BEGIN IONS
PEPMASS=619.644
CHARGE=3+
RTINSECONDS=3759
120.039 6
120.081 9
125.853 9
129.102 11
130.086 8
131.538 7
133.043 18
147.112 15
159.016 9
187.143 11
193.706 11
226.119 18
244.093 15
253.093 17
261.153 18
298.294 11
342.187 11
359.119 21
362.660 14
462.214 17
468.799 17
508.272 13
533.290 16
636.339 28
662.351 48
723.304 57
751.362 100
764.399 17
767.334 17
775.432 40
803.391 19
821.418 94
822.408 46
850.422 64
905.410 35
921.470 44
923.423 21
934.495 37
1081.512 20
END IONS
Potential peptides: {"DHLNQDVTIGAW[Dioxidation]LTNK": "35%"}
Ions assigned: 147.112 is y1, 261.153 is y2, 764.399 is y6, 821.418 is y7, 934.495 is y8, 253.093 is b2, 723.304 is b6, 923.423 is b8, 462.214 is b8 2+, 129.102 is y1-H2O, 130.086 is y1-NH3, 803.391 is y7-H2O, 905.410 is b8-H2O

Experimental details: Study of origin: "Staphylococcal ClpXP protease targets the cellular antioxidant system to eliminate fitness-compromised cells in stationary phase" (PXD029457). Sampled organism(s): Staphylococcus aureus. 100 µg protein reduced (DTT), alkylated (iodoacetamide), trypsin digested, C18 cleaned; 500 ng on 50 cm PepMap C18 nanoLC, 155 min gradient; Orbitrap Fusion Lumos DDA, HCD, MS1 120k, MS2 30k. The proteins were cleaved with trypsin. For these measurements the instrument was Orbitrap Fusion Lumos.